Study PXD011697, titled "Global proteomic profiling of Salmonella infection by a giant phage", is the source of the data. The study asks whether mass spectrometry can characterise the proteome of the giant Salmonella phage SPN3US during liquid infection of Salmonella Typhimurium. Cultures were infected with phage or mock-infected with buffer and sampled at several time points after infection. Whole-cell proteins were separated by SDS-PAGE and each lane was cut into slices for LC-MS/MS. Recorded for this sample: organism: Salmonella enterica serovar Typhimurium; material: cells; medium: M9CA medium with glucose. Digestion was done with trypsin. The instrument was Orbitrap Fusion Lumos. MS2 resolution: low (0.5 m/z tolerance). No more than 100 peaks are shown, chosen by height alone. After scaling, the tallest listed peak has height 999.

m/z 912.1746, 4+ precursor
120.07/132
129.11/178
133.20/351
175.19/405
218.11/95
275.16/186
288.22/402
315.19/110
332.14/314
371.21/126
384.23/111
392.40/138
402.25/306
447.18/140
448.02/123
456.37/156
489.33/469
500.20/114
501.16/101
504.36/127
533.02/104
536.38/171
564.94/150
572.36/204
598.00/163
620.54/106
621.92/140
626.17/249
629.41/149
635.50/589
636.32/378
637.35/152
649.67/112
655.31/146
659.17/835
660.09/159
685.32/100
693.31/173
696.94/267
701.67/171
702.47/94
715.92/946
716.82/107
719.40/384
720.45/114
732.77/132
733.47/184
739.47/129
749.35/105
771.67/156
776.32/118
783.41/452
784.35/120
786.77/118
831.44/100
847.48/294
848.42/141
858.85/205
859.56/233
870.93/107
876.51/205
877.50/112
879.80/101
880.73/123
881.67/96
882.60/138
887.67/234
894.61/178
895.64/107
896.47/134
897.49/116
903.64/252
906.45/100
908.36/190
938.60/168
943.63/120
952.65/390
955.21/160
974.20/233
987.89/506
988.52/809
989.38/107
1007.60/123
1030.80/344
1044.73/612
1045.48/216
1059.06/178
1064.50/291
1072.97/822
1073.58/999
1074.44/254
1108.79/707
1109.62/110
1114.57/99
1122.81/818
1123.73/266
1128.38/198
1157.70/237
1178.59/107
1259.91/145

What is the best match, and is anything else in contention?
VRDEFETFFHRPQTLALGVC(cam)NGC(cam)QM(ox)M(ox)SNLR (prob. 99%)

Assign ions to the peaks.
Imm-F (120.07), y1 (175.19), y2 (288.22), b3 (371.21), y3-H2O (384.23), y6^2 (392.40), y3 (402.25), y7^2 (456.37), y4 (489.33), b4 (500.20), y8^2 (536.38), y9^2 (564.94), y10^2 (621.92), b15^3 (635.50), y5 (636.32), y5 isotope (637.35), b16^3 (659.17), b18^3 (715.92), b6 (776.32), y6 (783.41), y6 isotope (784.35), b15-H2O^2 (943.63), b15^2 (952.65), b16^2 (987.89), b17^2 (1044.73), b18^2 (1072.97), b19^2 (1122.81), y9 (1128.38), b21^2 (1259.91)

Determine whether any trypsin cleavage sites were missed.
1, on the C-terminal side of R2.